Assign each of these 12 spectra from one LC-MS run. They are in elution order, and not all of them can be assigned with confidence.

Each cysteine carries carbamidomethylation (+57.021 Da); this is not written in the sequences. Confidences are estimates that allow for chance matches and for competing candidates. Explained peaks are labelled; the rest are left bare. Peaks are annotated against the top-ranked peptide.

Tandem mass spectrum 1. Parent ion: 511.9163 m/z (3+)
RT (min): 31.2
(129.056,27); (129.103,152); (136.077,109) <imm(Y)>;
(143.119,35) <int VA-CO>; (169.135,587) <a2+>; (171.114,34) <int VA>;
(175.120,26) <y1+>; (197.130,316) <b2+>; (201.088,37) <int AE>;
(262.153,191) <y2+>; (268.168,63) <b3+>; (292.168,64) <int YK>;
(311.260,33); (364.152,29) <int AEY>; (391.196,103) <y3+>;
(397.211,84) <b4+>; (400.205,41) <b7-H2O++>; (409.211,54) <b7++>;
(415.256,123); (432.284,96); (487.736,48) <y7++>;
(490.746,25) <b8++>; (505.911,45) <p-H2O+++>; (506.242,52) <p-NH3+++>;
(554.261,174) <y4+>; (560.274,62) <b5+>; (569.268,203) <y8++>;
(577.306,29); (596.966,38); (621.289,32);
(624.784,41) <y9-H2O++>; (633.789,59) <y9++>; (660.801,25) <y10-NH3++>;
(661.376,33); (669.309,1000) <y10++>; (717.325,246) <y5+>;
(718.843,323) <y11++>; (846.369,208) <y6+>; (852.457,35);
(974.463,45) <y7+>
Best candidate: PVAEYKEYYESR [99%]

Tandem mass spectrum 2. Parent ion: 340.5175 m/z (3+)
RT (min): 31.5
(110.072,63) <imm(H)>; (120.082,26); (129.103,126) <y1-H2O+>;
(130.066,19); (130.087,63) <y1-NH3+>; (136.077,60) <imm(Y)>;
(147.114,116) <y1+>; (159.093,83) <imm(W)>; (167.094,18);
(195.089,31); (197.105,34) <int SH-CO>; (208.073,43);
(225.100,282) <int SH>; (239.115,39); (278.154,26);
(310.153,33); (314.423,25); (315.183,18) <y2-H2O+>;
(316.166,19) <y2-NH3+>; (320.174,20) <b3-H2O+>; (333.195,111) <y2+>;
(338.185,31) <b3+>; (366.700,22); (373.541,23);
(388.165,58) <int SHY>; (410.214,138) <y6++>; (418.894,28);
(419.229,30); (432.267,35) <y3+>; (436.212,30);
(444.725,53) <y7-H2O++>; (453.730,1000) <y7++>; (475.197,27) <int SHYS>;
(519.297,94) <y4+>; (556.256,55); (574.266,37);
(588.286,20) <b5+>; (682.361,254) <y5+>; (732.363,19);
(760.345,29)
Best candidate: LSHYSVWK [99%]

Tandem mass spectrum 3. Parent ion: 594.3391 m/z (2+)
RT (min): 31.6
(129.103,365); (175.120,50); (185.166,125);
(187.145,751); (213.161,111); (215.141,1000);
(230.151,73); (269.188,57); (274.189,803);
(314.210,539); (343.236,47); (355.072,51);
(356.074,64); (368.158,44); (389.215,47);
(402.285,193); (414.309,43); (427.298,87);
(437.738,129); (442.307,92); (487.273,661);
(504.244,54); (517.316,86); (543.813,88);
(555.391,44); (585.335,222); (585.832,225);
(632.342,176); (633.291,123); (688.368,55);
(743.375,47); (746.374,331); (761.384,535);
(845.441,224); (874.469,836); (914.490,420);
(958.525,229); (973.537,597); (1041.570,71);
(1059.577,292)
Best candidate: no confident match

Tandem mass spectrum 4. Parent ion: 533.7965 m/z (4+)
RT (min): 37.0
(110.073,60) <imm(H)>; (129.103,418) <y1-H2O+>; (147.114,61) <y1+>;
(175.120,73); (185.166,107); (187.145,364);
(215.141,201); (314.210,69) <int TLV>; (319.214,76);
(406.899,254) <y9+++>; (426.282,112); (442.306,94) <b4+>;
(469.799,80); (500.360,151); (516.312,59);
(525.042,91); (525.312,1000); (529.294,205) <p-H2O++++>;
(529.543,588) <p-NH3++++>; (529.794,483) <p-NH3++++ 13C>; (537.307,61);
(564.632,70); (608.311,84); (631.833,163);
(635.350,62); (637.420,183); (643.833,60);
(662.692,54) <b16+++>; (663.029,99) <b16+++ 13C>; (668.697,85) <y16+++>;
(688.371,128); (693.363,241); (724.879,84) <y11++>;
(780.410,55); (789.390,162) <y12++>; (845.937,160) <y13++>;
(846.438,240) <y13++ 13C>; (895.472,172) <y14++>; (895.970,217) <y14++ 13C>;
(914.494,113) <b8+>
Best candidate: KTLVIEDDVRFEHQFKK [90%]

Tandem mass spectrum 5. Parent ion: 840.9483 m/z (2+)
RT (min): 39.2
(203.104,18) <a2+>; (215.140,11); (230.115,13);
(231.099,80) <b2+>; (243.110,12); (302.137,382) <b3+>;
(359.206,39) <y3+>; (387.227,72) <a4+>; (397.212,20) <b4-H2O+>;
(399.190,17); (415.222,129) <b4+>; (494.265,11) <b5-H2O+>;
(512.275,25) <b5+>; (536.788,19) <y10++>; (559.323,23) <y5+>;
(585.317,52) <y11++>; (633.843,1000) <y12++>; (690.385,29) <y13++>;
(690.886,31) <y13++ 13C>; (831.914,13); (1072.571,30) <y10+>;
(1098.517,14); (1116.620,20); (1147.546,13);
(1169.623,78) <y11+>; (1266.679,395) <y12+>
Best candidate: TEALPPPTSLDTVPSR [90%]

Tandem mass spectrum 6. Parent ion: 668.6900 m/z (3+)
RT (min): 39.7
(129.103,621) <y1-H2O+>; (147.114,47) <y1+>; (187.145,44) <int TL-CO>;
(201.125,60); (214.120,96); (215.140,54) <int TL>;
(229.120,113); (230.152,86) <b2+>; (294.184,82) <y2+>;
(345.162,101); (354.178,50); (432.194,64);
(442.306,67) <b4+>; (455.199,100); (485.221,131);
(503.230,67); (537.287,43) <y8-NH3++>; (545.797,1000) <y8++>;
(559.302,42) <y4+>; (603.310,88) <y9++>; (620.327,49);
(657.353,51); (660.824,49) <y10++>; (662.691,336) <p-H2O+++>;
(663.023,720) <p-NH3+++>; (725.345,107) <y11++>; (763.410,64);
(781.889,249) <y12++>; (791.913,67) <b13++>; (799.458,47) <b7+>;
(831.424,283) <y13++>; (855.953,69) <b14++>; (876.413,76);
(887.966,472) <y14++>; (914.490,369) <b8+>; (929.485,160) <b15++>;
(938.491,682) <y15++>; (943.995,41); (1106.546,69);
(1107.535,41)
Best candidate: KTLVIEDDVRFEHQFK [90%]

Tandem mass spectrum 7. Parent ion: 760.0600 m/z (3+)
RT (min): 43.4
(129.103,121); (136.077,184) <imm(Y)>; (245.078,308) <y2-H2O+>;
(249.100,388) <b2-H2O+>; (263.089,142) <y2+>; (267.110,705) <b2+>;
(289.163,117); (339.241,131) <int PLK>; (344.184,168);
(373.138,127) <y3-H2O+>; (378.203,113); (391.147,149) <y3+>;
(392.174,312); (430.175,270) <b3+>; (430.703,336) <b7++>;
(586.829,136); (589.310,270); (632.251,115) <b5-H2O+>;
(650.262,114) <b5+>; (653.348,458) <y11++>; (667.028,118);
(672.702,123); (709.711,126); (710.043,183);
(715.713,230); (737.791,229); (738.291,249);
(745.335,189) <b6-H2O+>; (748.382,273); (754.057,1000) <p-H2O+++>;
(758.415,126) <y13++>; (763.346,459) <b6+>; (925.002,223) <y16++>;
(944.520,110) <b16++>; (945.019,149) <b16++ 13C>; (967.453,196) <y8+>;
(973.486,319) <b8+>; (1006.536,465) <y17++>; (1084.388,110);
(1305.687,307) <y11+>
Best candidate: EHYGYLPIPLKPHQTLQED [99%]

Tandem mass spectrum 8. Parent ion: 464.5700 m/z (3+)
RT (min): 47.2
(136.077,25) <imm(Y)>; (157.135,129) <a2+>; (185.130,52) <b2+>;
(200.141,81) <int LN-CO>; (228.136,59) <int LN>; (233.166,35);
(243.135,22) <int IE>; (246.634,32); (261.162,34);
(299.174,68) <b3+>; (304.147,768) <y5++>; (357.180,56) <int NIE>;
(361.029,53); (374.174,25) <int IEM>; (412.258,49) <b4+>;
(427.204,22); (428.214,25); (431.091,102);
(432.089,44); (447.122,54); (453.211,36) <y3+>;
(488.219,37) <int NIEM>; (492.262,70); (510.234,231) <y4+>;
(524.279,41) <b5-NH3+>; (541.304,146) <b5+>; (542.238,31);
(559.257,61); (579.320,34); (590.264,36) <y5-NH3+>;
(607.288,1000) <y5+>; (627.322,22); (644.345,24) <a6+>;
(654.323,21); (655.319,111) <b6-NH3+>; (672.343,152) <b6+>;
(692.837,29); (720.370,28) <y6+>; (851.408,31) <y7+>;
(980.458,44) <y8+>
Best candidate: ALNIEMLPGYRD [90%]

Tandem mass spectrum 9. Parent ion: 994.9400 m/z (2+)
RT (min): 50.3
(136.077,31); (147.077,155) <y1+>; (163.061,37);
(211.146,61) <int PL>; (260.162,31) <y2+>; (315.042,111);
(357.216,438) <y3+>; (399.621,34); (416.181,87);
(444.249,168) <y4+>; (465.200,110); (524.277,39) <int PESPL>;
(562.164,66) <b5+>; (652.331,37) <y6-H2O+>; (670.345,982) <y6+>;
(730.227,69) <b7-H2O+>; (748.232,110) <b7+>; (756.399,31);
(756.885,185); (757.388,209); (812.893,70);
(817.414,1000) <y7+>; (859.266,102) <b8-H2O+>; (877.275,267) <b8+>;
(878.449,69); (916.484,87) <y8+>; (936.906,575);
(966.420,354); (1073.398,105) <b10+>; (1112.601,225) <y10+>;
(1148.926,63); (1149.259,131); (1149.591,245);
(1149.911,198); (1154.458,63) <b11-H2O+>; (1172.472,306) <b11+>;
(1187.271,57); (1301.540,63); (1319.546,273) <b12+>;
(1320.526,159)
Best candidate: DSEDDGEEPVVFPESPLQ [99%]

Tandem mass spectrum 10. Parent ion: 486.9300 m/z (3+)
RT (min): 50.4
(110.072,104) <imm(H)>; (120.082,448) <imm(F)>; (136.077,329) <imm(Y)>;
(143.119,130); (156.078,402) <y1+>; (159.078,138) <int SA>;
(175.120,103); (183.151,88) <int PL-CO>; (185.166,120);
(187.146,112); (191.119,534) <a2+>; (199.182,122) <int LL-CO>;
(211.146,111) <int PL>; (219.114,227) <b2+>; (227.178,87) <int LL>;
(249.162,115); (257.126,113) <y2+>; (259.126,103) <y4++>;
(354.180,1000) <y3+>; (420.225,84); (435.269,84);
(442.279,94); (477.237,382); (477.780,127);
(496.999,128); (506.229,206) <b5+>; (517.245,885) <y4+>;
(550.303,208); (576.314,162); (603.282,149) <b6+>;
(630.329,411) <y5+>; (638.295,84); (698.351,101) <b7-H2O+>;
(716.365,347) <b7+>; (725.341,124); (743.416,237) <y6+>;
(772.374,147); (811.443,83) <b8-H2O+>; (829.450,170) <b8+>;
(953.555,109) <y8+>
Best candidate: AFSAEPLLIYPTH [99%]

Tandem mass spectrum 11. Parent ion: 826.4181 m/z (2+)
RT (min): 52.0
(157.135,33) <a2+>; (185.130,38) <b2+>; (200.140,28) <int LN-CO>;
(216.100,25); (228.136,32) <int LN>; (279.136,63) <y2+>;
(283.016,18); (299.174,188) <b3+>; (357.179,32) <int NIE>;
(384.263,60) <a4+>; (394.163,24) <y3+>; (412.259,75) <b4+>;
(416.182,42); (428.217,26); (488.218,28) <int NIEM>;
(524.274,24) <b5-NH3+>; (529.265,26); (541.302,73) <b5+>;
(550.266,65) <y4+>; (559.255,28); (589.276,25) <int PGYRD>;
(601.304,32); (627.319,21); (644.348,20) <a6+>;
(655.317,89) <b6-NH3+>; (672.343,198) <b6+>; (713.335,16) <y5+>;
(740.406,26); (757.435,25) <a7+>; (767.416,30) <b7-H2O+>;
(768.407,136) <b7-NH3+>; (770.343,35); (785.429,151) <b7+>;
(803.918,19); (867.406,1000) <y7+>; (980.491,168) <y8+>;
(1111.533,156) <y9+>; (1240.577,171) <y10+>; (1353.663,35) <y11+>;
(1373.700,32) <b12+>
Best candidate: ALNIEMLPGYRDPY [99%]

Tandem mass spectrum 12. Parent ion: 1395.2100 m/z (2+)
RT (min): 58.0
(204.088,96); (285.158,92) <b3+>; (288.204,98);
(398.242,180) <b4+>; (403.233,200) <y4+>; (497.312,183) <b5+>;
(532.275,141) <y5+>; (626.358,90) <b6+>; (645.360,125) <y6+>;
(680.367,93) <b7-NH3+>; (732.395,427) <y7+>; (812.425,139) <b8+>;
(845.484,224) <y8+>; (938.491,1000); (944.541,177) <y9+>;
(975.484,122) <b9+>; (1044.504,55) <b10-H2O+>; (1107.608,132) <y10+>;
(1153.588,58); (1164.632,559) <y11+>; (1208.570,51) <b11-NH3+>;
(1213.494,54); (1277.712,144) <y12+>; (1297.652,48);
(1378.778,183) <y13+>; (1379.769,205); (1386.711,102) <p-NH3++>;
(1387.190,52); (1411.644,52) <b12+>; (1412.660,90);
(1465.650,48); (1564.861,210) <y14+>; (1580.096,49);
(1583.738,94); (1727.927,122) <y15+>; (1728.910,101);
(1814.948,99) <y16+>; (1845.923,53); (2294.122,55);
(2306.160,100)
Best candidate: VANLVEADYSYWTLGYVISLEGAQK [99%]

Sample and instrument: Taxon: Homo sapiens. The data were collected using HCD fragmentation.